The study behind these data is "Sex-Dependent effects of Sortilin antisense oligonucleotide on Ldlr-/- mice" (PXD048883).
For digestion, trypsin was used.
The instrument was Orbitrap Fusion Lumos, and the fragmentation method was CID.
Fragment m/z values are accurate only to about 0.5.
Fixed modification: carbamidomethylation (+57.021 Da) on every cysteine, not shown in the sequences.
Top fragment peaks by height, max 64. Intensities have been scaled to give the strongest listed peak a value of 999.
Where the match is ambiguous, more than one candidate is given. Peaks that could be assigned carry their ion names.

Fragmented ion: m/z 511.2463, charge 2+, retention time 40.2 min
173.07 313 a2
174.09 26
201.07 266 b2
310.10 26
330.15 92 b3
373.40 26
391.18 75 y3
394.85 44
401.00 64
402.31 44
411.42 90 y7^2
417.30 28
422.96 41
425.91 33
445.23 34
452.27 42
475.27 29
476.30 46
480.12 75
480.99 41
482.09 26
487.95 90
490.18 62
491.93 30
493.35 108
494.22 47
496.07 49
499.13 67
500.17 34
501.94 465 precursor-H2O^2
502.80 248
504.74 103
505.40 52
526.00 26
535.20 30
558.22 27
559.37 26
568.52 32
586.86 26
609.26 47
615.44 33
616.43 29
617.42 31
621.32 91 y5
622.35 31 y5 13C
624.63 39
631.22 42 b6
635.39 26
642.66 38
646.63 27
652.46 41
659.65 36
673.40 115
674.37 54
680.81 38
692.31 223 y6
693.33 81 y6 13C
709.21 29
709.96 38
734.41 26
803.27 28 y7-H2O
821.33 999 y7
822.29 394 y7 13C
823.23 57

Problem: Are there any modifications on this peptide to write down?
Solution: None.

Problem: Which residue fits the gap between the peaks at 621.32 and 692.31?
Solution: Gap of 70.99 observed, consistent with residue mass 71.04 for alanine (A).

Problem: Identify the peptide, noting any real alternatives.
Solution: SIEADDPFK - 0.99